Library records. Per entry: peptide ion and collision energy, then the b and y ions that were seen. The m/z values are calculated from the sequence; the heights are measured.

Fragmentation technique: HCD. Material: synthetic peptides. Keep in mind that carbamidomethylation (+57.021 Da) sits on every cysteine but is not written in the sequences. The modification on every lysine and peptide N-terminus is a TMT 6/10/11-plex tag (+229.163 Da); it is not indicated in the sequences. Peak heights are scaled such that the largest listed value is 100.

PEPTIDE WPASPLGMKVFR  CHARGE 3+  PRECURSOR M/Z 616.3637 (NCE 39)
175.12;22.0 y1
322.19;3.0 y2
389.76;1.0 y4^2+
416.25;41.0 b1
421.26;3.0 y3
455.28;1.0 y5^2+
483.79;5.0 y6^2+
584.34;6.0 b3
588.86;13.0 y8^2+
632.38;11.0 y9^2+
667.89;5.0 y10^2+
671.37;18.0 b4
713.92;7.0 b9^2+
716.42;100.0 y11^2+
763.45;5.0 b10^2+
836.99;6.0 b11^2+
938.53;2.0 b7
966.58;4.0 y6
1079.66;2.0 y7
1176.71;6.0 y8
1263.74;2.0 y9
1334.78;2.0 y10
1431.83;3.0 y11

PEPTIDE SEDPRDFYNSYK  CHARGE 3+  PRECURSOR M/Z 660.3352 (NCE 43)
317.20;16.0 b1
376.28;29.0 y1
446.24;28.0 b2
539.34;8.0 y2
561.27;100.0 b3
626.37;9.0 y3
661.34;2.0 y8^2+
709.87;24.0 y9^2+
740.41;9.0 y4
903.48;6.0 y5
1050.55;2.0 y6
1165.57;3.0 y7

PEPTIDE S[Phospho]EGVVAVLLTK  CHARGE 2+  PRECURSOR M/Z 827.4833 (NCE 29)
376.28;83.0 y1
397.17;45.0 b1
477.32;67.0 y2
526.21;21.0 b2
583.23;11.0 b3
590.41;63.0 y3
682.30;67.0 b4
703.49;76.0 y4
781.37;66.0 b5
802.56;55.0 y5
852.41;35.0 b6
873.60;100.0 y6
951.47;45.0 b7
972.67;85.0 y7
1064.56;35.0 b8
1071.73;15.0 y8
1128.76;44.0 y9
1177.64;18.0 b9
1257.80;32.0 y10

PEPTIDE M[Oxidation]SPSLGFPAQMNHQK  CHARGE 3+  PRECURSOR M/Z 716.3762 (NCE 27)
321.20;34.7 y3^2+
376.28;52.1 y1
377.21;11.2 b1
378.22;16.3 y4^2+
443.74;21.4 y5^2+
464.24;10.2 b2
504.33;53.1 y2
507.77;6.1 y6^2+
591.82;100.0 y8^2+
641.39;33.7 y3
648.32;5.1 b4
665.35;10.2 y9^2+
693.86;7.1 y10^2+
755.44;37.7 y4
761.41;9.2 b5
818.43;27.5 b6
822.40;12.2 b13^2+
842.45;16.3 y13^2+
885.96;11.2 y14^2+
886.48;32.6 y5
965.50;59.2 b7
1085.57;6.1 y7
1182.63;15.3 y8

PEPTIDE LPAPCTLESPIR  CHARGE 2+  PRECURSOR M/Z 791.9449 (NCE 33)
175.12;8.0 y1
343.25;100.0 b1
385.26;3.0 y3
440.31;3.0 b2
472.29;18.0 y4
511.34;10.0 b3
536.78;10.0 y9^2+
620.82;2.0 y11^2+
714.41;1.0 y6
815.46;2.0 y7
1072.55;6.0 y9
1111.60;3.0 b8
1143.58;2.0 y10
1198.63;2.0 b9
1240.64;34.0 y11

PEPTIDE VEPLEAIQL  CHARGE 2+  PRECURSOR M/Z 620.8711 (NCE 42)
132.10;11.0 y1
260.16;6.0 y2
329.24;31.0 b1
458.28;96.0 b2
555.33;30.0 b3
668.42;50.0 b4
797.46;100.0 b5
868.50;46.0 b6
981.58;3.0 b7

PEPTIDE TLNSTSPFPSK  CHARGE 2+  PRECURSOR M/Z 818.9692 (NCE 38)
331.22;34.0 b1
376.28;28.0 y1
444.30;20.0 b2
463.31;6.0 y2
558.34;25.0 b3
560.36;100.0 y3
645.38;18.0 b4
707.43;10.0 y4
746.42;21.0 b5
804.48;48.0 y5
833.46;33.0 b6
891.51;18.0 y6
930.51;2.0 b7
992.56;7.0 y7
1077.58;15.0 b8
1079.59;7.0 y8
1193.64;5.0 y9
1261.66;2.0 b10
1306.72;4.0 y10

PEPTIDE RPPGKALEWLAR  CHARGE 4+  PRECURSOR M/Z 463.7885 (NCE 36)
175.12;93.7 y1
180.12;1.3 y3^2+
193.64;13.9 b1^2+
246.16;22.8 y2
273.16;1.3 y4^2+
319.20;1.3 b4^2+
332.22;2.5 b5^3+
355.90;7.6 b6^3+
359.24;30.4 y3
386.27;11.4 b1
393.60;8.9 b7^3+
436.61;100.0 b8^3+
457.28;2.5 y10^3+
497.83;3.8 b5^2+
498.64;59.5 b9^3+
533.35;3.8 b6^2+
536.33;44.3 b10^3+
545.32;62.0 y4
560.01;35.4 b11^3+
608.37;7.6 y8^2+
636.88;10.1 y9^2+
637.40;15.2 b4
654.41;41.8 b8^2+
674.36;45.6 y5
685.41;17.7 y10^2+
733.94;32.9 y11^2+
747.45;22.8 b9^2+
787.45;19.0 y6
804.00;3.8 b10^2+
858.48;12.7 y7
1307.82;1.3 b8

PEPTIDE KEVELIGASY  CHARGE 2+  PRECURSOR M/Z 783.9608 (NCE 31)
182.08;7.0 y1
269.11;16.0 y2
397.17;1.0 y4
510.26;3.0 y5
529.34;79.0 b5^2+
585.88;72.0 b6^2+
587.43;4.0 b1
614.39;100.0 b7^2+
649.91;85.0 b8^2+
693.42;43.0 b9^2+
716.47;5.0 b2
815.54;4.0 b3
944.58;17.0 b4
1057.67;21.0 b5
1170.75;13.0 b6
1227.77;9.0 b7
1298.81;7.0 b8

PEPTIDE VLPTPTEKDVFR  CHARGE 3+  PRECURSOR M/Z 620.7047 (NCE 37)
175.12;52.0 y1
322.19;7.0 y2
329.24;90.0 b1
421.26;73.0 y3
442.32;96.0 b2
447.27;16.0 y5^2+
511.80;3.0 y6^2+
536.28;5.0 y4
539.38;3.0 b3
562.32;2.0 y7^2+
610.85;43.0 y8^2+
640.42;29.0 b4
661.37;8.0 y9^2+
662.92;5.0 b8^2+
709.90;100.0 y10^2+
720.43;71.0 b9^2+
766.44;48.0 y11^2+
769.96;13.0 b10^2+
838.52;1.0 b6
843.50;17.0 b11^2+
893.54;3.0 y5
967.57;4.0 b7
1022.58;2.0 y6
1123.63;3.0 y7
1220.68;14.0 y8
1321.73;3.0 y9
1418.78;14.0 y10
1531.87;2.0 y11

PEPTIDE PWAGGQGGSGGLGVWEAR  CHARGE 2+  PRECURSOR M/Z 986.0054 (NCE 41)
175.12;84.0 y1
246.16;100.0 y2
327.22;6.0 b1
375.20;12.0 y3
513.30;94.0 b2
561.28;16.0 y4
584.34;49.0 b3
641.36;29.0 b4
660.35;10.0 y5
698.38;25.0 b5
717.37;17.0 y6
826.44;32.0 b6
883.46;19.0 b7
887.47;11.0 y8
940.48;11.0 b8
944.49;15.0 y9
1031.53;7.0 y10
1088.55;8.0 y11
1141.56;23.0 b11
1145.57;19.0 y12
1254.64;12.0 b12
1311.66;21.0 b13
1387.67;24.0 y15
1458.71;11.0 y16

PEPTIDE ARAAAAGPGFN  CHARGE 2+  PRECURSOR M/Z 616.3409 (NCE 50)
133.06;100.0 y1
280.13;25.5 y2
301.21;49.0 b1
335.71;37.3 b5^2+
371.23;21.6 b6^2+
399.74;47.1 b7^2+
448.27;41.2 b8^2+
457.31;29.4 b2
476.78;15.7 b9^2+
528.35;15.7 b3
599.38;37.3 b4
670.42;51.0 b5
741.46;37.3 b6
798.48;96.1 b7
895.53;11.8 b8
952.55;11.8 b9

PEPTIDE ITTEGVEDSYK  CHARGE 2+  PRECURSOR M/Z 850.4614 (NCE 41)
343.25;71.0 b1
376.28;100.0 y1
444.30;36.0 b2
539.34;22.0 y2
545.35;15.0 b3
626.37;53.0 y3
674.39;28.0 b4
731.41;37.0 b5
741.40;17.0 y4
830.48;12.0 b6
870.44;11.0 y5
959.52;12.0 b7
1026.53;13.0 y7
1074.55;21.0 b8
1357.67;5.0 y10